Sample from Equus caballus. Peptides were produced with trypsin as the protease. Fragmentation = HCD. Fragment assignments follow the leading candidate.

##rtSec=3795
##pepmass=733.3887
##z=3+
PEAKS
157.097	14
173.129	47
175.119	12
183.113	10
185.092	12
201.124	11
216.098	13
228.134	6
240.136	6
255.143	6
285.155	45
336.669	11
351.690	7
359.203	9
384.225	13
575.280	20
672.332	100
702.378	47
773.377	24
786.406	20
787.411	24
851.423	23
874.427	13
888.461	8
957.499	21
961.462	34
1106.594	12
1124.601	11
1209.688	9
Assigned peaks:
mz,ion
157.097,b2
173.129,int. SL-CO
175.119,y1
183.113,int. SL-H2O
185.092,int. PS
201.124,int. SL
228.134,int. VQ
255.143,y2-NH3
285.155,b3
336.669,y6++
359.203,y3
384.225,b4
575.280,y5
672.332,y6
773.377,y7
851.423,y16++
874.427,y8
957.499,y18++
961.462,y9
1106.594,b11-H2O
1124.601,b11
Candidate peptides: {"GVQVLPRDTASLSTTPSESPR": "99%"}
Mods: none | Molecular formula: C92H156N28O34 | Theoretical neutral mass: 2197.1339 Da | Precursor mass error: +4.7 ppm | Explained intensity: 77% | Bonds covered: 12 of 20 | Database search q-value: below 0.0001 | Source protein: Gephyrin (GPHN, F7BVW4) | Protein's organism: Equus caballus | Observed mass: 2197.144 Da | Residues whose order the peaks leave open: G1-V2, P6-S11, S17-E18, S19-P20